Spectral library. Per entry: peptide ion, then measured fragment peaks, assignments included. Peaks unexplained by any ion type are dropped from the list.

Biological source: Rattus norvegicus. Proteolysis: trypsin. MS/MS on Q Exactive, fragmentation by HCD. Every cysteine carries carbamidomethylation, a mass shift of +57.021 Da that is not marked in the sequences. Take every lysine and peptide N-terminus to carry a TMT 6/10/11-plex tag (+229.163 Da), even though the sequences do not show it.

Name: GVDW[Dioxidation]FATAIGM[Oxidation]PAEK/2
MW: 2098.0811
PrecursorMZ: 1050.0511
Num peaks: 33
230.170 959 intact tag
287.191 156 b1
298.139 44 internal PAE
358.265 203 a2
376.275 595 y1
386.259 135 b2
501.287 612 b3
505.317 160 y2
576.354 66 y3
673.407 682 y4
691.361 201 a4
719.356 203 b4
756.448 128 y5-CH4SO
813.467 499 y6-CH4SO
838.429 245 a5
866.424 283 b5
909.464 89 a6
926.549 137 y7-CH4SO
937.460 237 b6
997.591 150 y8-CH4SO
1010.514 72 a7
1018.047 999 parent-CH4SO(2+)
1020.491 77 b7-H2O
1038.512 282 b7
1081.543 80 a8
1091.542 163 b8-H2O
1098.634 144 y9-CH4SO
1109.546 364 b8
1169.674 124 y10-CH4SO
1194.630 106 a9
1222.626 262 b9
1279.653 233 b10
1362.680 150 b11-CH4SO
Estimated confidence: 90%

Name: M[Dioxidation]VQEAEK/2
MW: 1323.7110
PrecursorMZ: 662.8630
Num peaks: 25
230.170 999 intact tag
357.180 23 internal VQE
365.205 161 a1
376.275 424 y1
393.200 544 b1
464.274 227 a2
492.269 251 b2
505.318 161 y2
576.355 384 y3
592.334 38 a3
620.326 272 b3
653.858 40 parent-H2O(2+)
654.350 114 parent-NH3(2+)
687.386 24 y4-H2O
705.397 173 y4
721.376 132 a4
749.369 384 b4
792.408 30 a5
815.445 25 y5-H2O
816.433 93 y5-NH3
820.407 224 b5
833.457 215 y5
921.449 23 a6
932.527 220 y6
949.446 284 b6
Estimated confidence: 90%